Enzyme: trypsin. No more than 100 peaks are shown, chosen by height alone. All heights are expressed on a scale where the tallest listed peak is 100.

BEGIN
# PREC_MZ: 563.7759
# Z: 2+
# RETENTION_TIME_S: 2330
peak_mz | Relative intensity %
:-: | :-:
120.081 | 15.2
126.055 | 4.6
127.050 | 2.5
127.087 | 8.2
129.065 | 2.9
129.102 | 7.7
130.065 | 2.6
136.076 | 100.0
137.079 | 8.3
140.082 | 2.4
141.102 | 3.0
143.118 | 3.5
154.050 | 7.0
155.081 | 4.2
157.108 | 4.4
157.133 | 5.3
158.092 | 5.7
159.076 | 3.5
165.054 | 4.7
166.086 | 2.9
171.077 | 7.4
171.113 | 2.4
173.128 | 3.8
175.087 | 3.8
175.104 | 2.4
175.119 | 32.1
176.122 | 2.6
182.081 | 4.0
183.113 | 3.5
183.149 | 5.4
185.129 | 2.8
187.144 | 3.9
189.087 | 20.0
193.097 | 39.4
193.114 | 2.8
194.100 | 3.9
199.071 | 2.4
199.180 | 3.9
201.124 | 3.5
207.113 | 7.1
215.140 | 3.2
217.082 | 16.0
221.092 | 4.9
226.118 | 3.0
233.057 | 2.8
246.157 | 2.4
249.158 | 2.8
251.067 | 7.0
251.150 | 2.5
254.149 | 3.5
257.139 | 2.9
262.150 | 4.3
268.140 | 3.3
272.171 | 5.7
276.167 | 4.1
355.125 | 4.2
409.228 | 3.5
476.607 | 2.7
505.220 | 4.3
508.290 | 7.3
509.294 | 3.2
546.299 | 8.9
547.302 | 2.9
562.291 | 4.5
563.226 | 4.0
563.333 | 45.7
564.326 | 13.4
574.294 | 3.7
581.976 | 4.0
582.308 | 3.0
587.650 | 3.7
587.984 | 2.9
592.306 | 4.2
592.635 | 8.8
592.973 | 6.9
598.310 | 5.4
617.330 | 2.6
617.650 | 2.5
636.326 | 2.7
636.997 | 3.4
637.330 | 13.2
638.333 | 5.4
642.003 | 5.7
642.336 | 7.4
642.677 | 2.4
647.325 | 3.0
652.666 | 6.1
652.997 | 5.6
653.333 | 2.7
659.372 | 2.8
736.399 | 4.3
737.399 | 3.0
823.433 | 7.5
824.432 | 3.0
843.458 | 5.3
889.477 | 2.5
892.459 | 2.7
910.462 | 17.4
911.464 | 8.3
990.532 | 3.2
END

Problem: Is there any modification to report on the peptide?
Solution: Modifications to report: none.

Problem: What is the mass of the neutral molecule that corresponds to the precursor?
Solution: With 1.00728 as the proton mass, (m/z − 1.00728) × 2 = 1125.537 Da.

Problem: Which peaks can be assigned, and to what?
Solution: 136.076 is Imm-Y | 175.119 is y1 | 189.087 is a2 | 910.462 is y8 | 217.082 is b2 | 637.330 is y5 | 911.464 is y8 isotope | 137.079 is Imm-Y isotope | 823.433 is y7 | 508.290 is y4 | 158.092 is y1-17 | 638.333 is y5 isotope | 157.108 is y1-18 | 736.399 is y6 | 509.294 is y4 isotope | 824.432 is y7 isotope | 737.399 is y6 isotope | 892.459 is y8-18 | 176.122 is y1 isotope | 199.071 is b2-18

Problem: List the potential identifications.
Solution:
1) SESSVEAYVR [0.90]